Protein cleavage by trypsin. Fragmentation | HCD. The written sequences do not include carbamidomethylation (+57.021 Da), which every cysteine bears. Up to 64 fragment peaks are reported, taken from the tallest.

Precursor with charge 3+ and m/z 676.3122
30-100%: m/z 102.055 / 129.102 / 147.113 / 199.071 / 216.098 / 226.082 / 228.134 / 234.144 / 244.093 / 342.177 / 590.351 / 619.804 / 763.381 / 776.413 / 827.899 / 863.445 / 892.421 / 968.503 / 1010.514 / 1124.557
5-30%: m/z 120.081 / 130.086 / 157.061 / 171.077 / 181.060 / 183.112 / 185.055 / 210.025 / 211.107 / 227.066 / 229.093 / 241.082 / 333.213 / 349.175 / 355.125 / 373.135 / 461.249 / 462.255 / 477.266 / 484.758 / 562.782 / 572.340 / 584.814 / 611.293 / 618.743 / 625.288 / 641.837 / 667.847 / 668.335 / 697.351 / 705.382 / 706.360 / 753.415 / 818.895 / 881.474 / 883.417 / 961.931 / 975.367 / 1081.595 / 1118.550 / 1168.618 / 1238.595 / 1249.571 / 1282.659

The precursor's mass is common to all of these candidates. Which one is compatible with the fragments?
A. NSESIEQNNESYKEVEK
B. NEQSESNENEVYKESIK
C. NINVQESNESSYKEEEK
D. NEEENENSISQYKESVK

Answer: D, NEEENENSISQYKESVK. Matches (b and y ions) = 1 for A, 3 for B, 3 for C and 19 for D.

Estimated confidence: very strong, 99%
Ion assignments:
ion	m/z
Imm-E	102.06
y1-H2O	129.10
y1-NH3	130.09
y1	147.11
a2	216.10
b2-H2O	226.08
b2-NH3	227.07
b2	244.09
y3	333.21
b3-H2O	355.13
b3	373.14
y4	462.26
y8++	484.76
y5-H2O	572.34
y10++	584.81
y5	590.35
y11++	641.84
y12-H2O++	697.35
y12++	706.36
y6	753.42
y13++	763.38
y14-H2O++	818.90
y14++	827.90
y7	881.47
y15-H2O++	883.42
y15++	892.42
y8	968.50
y9	1081.60
y10	1168.62
y11	1282.66
Looks chimeric with: INNFSADIKDSK, charge 2, m/z 676.35; its peaks: b2 228.13, y2 234.14, b3 342.18, y4 477.27, y6 705.38, y7 776.41, y8 863.45, y9 1010.51, b10 1118.55, y10 1124.56, y11 1238.60